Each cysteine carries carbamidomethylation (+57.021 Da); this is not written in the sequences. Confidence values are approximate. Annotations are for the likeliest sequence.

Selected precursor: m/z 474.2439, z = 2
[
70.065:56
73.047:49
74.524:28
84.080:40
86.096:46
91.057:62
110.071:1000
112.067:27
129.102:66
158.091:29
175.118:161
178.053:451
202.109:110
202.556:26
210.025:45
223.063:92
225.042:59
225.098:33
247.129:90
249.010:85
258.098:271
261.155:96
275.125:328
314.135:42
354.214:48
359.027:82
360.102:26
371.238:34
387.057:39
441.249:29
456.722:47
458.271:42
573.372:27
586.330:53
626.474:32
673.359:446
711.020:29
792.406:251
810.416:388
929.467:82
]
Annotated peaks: y(1) +R = 175.118, y(3) +PV = 371.238, y(4) +S = 458.271, y(5) +Q = 586.330, y(6) +S = 673.359, y(7) +H = 810.416, b(2) +HH = 275.125, y(1)-NH3 = 158.091, y(3)-NH3 = 354.214, y(4)-NH3 = 441.249, y(7)-H2O = 792.406, a(2) = 247.129, int HS = 225.098, Imm-P = 70.065, Imm-H = 110.071
Hits:
1. HHSQSPVR: 0.99
Matched intensity: 60%
Bonds covered: 6 of 7
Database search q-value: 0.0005
Source protein: Acrosomal protein KIAA1210 (Kiaa1210, E9Q0C6)
Precursor neutral mass: 946.473 Da
Residues the ladder does not order: P6-V7

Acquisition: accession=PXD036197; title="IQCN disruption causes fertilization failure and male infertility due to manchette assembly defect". Organism: Mus musculus. The study examines how loss of the IQ-motif protein IQCN causes sperm head defects and fertilization failure. Calmodulin was immunoprecipitated from testes of wild-type and Iqcn knockout mice (two per group) and co-precipitated proteins were quantified label-free by LC-MS to find calmodulin-binding proteins altered by IQCN loss. Sample conditions: strain: C57BL/6J; material: testis; time: 8 weeks of age; extract: calmodulin immunoprecipitation eluate. Protease used: trypsin. Data were collected on Q Exactive HF. Multiply charged fragments may be listed at their singly charged m/z, since the data were charge-deconvoluted.